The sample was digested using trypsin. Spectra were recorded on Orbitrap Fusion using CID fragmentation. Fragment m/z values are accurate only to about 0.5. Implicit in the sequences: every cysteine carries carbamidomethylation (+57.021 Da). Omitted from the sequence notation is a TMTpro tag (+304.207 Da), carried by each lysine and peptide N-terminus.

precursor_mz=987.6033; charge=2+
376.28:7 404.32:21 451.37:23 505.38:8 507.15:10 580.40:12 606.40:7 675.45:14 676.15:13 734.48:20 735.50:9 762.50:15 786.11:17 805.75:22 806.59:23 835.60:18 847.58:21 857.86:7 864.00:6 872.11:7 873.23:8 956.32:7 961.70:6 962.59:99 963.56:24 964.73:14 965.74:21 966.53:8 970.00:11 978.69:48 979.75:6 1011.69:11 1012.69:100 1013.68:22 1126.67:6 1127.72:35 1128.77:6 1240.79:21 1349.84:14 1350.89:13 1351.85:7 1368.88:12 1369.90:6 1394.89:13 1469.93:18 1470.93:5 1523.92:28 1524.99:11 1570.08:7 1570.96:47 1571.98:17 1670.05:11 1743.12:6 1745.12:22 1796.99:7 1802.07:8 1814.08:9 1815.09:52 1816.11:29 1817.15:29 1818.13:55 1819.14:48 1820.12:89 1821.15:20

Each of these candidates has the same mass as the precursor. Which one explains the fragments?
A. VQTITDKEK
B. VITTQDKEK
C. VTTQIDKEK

C. Tally of matched b and y ions: 12 for A, 12 for B and 18 for C.

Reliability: near certain, 99%
Explained peaks: 451.37 y1+; 580.40 y2+; 1012.69 y3+; 1127.72 y4+; 1240.79 y5+; 1368.88 y6+; 1469.93 y7+; 1570.96 y8+; 786.11 y8++; 404.32 b1+; 505.38 b2+; 606.40 b3+; 734.48 b4+; 847.58 b5+; 962.59 b6+; 1394.89 b7+; 1523.92 b8+; 762.50 b8++; 676.15 y6-H2O++; 376.28 a1+; 978.69 p-H2O++; 963.56 b6+ 13C; 1013.68 y3+ 13C; 1128.77 y4+ 13C; 1369.90 y6+ 13C; 1470.93 y7+ 13C; 1524.99 b8+ 13C; 1571.98 y8+ 13C